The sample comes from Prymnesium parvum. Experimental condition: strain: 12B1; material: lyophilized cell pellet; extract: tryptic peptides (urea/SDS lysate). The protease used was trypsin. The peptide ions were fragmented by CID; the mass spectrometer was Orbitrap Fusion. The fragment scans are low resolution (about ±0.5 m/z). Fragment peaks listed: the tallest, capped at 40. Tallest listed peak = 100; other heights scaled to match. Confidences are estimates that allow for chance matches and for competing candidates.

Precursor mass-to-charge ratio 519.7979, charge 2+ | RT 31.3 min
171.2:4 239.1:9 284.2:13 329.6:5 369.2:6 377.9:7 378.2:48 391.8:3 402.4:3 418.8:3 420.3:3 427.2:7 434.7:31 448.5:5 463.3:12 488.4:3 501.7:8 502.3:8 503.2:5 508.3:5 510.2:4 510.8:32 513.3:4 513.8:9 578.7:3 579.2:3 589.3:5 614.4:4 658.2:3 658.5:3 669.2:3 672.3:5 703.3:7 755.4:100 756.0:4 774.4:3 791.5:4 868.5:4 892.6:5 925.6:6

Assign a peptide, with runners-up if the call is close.
IGLPHTTATK (0.99)

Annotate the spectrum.
ion	m/z
y(4)	420.3
y(6)	658.5
y(7)	755.4
y(7)(2+)	378.2
y(8)	868.5
y(8)(2+)	434.7
y(9)	925.6
y(9)(2+)	463.3
b(2)	171.2
b(3)	284.2
b(8)	791.5
b(9)	892.6
y(4)-H2O	402.4
prec-H2O(2+)	510.8

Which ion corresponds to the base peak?
m/z 755.4 represents y(7), namely the last 7 residues (PHTTATK), charge 1+.

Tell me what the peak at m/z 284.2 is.
Ion b(3) is the peak at m/z 284.2: the first 3 residues (IGL), charge 1+.

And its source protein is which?
Small ribosomal subunit protein uS5 (AB1Y20_004069, A0AB34J8R8), residues 162 to 171.

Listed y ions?
y4, y6, y7, y8 and y9.